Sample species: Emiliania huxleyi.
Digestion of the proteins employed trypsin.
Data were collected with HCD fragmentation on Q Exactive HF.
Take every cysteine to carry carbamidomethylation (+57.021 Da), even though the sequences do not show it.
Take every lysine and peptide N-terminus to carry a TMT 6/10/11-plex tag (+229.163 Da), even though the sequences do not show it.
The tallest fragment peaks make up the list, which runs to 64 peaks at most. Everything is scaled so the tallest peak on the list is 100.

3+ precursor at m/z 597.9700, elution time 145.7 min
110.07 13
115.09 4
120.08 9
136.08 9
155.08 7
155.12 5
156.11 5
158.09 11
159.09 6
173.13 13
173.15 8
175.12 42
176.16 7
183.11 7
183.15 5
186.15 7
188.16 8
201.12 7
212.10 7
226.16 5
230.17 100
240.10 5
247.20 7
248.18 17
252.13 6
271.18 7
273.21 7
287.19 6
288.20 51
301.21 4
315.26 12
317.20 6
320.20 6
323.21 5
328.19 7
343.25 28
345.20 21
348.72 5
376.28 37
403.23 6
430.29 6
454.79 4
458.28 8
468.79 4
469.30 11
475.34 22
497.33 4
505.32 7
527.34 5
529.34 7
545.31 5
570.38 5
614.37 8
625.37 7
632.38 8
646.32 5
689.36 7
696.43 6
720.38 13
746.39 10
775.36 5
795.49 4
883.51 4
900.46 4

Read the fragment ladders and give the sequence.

The uncharged mass of the precursor at m/z 597.9700 (3+) is 1790.888 Da.

y series read C-terminus first; origin at water plus a proton (19.018):
y1 175.12: +156.10 = R
y2 288.20: +113.08 = L/I
y3 403.23: +115.03 = D
y5 646.32: +243.09 = perhaps D + Q, or E + N, or G + W (order unknown)
y6 775.36: +129.04 = E
MH+ - last y ion: 1016.54 = unidentified residues

b-ion series, N-terminus onward, starting at 1.007 (a proton):
b1 343.25: +342.24 = L/I with the terminal +229.16
b2 529.34: +186.09 = W
b3 689.36: +160.02 = C(+57.02)
b4 746.39: +57.03 = G

From b 746.39, y 775.36 and the neutral mass: 271.15 = unidentified residues

Together the steps give LWCG(271.15 Da)E(243.09 Da)DLR, with each open stretch written as its mass. Read L as L or I.

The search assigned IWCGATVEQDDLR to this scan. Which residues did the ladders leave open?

271.15 Da is ATV, whose residues add up to 271.153.
243.09 Da is QD, whose residues add up to 243.086.
Its calculated mass is 1790.882 Da, and the precursor gives 1790.888.

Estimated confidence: 99%
Fragment assignments: cleaved tag (230.17); y2 (288.20); y1 (175.12); b1 (343.25); a1 (315.26); y1-NH3 (158.09); b4 (746.39); y2-NH3 (271.18); b3 (689.36); b2 (529.34); y3 (403.23); immonium W (159.09); y6 (775.36); y5 (646.32); b6-H2O (900.46)